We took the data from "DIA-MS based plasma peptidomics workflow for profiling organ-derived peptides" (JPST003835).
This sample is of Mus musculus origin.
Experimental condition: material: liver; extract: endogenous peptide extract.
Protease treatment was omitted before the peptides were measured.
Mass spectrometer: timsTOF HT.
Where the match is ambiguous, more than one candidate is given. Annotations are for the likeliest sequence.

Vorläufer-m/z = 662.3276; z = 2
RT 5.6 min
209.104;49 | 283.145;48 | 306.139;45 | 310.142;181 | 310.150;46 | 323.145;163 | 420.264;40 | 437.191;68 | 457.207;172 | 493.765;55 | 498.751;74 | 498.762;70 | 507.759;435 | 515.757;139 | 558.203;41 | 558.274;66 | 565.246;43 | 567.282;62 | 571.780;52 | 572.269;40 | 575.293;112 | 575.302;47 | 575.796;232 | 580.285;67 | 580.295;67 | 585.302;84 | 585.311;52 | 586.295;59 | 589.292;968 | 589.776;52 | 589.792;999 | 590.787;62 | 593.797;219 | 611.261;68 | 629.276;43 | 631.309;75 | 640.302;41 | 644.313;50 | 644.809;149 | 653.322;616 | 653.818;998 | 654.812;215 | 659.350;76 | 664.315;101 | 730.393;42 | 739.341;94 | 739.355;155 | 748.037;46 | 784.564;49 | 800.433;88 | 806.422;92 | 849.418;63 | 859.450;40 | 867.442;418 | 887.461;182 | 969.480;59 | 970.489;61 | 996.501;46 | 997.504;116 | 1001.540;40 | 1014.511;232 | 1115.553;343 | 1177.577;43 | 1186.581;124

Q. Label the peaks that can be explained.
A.
| m/z | ion |
|---|---|
| 589.79 | b10²⁺ 13C |
| 653.82 | precursor-NH3²⁺ |
| 589.29 | b10²⁺ |
| 653.32 | precursor-H2O²⁺ |
| 507.76 | b9²⁺ |
| 867.44 | b8 |
| 1115.55 | y9 |
| 1014.51 | b9 |
| 593.80 | y10²⁺ |
| 887.46 | y7 |
| 310.14 | y2 |
| 457.21 | y3 |
| 323.15 | b3 |
| 739.36 | b7 |
| 1186.58 | y10 |
| 997.50 | b9-NH3 |
| 800.43 | y6 |
| 585.30 | y4 |
| 498.75 | b9-H2O²⁺ |
| 437.19 | b4 |
| 611.26 | b6 |
| 580.29 | b10-H2O²⁺ |
| 558.27 | y9²⁺ |
| 849.42 | b8-H2O |
| 209.10 | b2 |
| 996.50 | b9-H2O |
| 1177.58 | b10 |

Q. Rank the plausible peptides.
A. HANNSSKKFYQ (secure)